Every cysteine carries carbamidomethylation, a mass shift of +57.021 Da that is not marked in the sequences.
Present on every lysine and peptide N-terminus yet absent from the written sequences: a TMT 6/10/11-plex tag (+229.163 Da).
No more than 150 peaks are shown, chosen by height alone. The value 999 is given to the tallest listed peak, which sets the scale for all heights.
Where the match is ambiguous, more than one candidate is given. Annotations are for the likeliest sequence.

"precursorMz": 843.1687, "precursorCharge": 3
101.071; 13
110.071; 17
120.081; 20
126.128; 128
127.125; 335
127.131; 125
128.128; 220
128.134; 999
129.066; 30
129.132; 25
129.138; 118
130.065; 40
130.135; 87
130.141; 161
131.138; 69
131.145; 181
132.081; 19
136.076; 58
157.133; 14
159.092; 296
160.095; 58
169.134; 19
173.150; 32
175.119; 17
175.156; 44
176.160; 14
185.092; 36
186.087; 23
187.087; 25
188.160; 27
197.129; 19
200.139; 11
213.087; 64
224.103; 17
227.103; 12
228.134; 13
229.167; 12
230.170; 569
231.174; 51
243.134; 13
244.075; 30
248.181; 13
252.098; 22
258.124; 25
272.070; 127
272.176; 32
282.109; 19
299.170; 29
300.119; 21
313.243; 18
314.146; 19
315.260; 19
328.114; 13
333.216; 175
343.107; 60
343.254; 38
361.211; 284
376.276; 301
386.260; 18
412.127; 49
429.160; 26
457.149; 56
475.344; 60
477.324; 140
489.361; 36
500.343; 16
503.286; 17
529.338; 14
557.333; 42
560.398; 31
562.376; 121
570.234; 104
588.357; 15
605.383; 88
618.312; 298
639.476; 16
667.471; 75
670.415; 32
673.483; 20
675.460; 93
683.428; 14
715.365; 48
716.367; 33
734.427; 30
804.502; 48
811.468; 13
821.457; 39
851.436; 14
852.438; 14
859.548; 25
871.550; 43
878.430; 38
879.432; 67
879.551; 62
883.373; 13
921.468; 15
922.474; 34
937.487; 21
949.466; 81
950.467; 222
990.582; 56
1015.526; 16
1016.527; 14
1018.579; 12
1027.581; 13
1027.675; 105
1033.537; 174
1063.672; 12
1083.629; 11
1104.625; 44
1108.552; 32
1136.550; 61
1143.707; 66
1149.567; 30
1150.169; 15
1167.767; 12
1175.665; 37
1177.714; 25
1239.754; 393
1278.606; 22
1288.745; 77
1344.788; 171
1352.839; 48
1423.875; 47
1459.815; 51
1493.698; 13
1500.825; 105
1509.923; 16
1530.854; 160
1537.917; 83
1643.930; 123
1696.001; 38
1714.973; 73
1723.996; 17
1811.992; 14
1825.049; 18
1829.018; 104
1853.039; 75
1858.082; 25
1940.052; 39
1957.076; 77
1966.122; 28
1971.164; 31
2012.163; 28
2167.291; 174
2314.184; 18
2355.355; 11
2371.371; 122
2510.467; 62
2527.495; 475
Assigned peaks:
ion	m/z
y1	376.276
y2	475.344
y3	562.376
y4	675.460
y5	804.502
y6	990.582
y7	1104.625
y8	1175.665
y9	1288.745
y11	1500.825
y12	1858.082
y13	1971.164
y15	2167.291
b1	361.211
b3	557.333
b4	670.415
b5	1027.675
b7	1239.754
b8	1352.839
b9	1423.875
b10	1537.917
b11	1723.996
b12	1853.039
b13	1966.122
a1	333.216
a3	529.338
a10	1509.923
a11	1696.001
a12	1825.049
precursor	2527.495
int(IAN)	299.170
int(PVIK)	667.471
int(IKPD)	683.428
int(PVIKPD)	879.551
Imm-W	159.092
intact tag	230.170
tag reporter	126.128
tag reporter	127.125
tag reporter	127.131
tag reporter	128.128
tag reporter	128.134
tag reporter	129.132
tag reporter	129.138
tag reporter	130.135
tag reporter	130.141
tag reporter	131.138
tag reporter	131.145
Imm-W M+1	160.095
intact tag M+1	231.174
Possible sequences:
  MPVIKPDIANWELSVK (confidence 99%)
Mass error: -0.4 ppm; Explained intensity: 61%; Backbone bonds with an ion: 13 of 15; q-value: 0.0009; Protein: Propionyl-CoA carboxylase alpha chain, mitochondrial (PCCA, P05165); Position in protein: 549-564; Protein's organism: Homo sapiens

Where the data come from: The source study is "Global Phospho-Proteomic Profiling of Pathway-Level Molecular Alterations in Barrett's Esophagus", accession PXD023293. organism=Homo sapiens. Recorded for this sample: material: esophageal biopsy; multiplexed: Barrett's esophagus, paired adjacent normal and non-Barrett's control biopsies. The digestion used trypsin. Mass spectrometer: Q Exactive HF-X. Multiply charged fragments may be listed at their singly charged m/z, since the data were charge-deconvoluted.